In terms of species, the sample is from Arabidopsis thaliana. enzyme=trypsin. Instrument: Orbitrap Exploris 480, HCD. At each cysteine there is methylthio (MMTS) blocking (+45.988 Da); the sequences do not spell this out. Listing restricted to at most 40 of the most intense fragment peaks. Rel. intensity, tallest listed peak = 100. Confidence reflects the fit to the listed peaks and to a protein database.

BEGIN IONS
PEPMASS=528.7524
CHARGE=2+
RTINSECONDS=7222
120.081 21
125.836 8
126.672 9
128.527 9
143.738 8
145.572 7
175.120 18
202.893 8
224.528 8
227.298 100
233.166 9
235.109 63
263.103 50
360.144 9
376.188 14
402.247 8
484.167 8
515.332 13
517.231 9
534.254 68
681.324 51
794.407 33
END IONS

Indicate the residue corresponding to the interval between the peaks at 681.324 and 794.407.
gap=113.083; residue=leucine or isoleucine (L/I); residue mass=113.084

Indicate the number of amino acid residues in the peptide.
8 residues long.

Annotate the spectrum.
120.081 is imm(F); 175.120 is y1; 235.109 is a2; 263.103 is b2; 360.144 is int(PCL); 376.188 is b3; 517.231 is y4-NH3; 534.254 is y4; 681.324 is y5; 794.407 is y6

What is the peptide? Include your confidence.
DFIFPCLR - 0.99

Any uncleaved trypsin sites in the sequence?
Missed sites: 0.

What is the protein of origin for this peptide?
Argininosuccinate synthase, chloroplastic (At4g24830, Q9SZX3), residues 165 to 172 (other genes whose proteins hold it: 1).

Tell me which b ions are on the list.
b2 and b3.